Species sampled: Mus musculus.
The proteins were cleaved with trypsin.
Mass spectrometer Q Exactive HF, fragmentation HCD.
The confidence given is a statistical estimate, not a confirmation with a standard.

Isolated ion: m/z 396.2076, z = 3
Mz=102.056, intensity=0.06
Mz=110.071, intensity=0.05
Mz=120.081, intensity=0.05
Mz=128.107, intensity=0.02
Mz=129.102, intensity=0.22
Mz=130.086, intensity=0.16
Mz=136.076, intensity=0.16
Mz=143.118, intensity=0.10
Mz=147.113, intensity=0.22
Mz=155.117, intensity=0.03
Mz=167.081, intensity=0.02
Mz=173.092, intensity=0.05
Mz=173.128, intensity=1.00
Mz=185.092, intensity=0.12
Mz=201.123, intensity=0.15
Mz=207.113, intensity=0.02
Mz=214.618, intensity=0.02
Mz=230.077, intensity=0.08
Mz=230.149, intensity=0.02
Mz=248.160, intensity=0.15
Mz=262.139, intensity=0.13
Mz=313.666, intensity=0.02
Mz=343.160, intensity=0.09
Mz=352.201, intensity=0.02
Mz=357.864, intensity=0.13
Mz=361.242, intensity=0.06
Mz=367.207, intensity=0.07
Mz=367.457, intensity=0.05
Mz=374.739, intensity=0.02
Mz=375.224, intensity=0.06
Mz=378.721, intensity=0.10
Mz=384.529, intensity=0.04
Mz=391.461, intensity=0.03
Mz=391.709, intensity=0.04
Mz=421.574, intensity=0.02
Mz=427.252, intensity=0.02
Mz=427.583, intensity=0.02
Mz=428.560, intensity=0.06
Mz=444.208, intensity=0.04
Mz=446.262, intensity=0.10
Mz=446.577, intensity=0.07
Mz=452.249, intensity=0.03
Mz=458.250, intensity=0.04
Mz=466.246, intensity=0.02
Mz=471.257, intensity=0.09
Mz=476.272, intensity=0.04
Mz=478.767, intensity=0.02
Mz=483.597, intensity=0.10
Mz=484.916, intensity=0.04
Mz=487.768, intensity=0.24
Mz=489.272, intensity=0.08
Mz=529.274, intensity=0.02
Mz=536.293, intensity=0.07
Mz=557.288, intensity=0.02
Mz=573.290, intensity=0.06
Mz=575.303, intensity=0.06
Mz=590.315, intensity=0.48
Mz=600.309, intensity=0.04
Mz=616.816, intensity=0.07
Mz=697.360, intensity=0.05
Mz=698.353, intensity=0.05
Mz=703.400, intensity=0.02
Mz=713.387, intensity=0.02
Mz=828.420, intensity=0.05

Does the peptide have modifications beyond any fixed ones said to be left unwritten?
The answer is no.

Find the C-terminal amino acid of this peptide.
K, that is, lysine.

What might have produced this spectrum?
DPARTAEALDK
Confidence: confident, 99%

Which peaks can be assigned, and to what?
Imm-E	102.06
y1-H2O	129.10
y1-NH3	130.09
y1	147.11
a2	185.09
y2	262.14
y10^3	357.86
y3	375.22
y4	446.26
y8^2	452.25
y9-H2O^2	478.77
y9^2	487.77
y10^2	536.29
y5-H2O	557.29
y5	575.30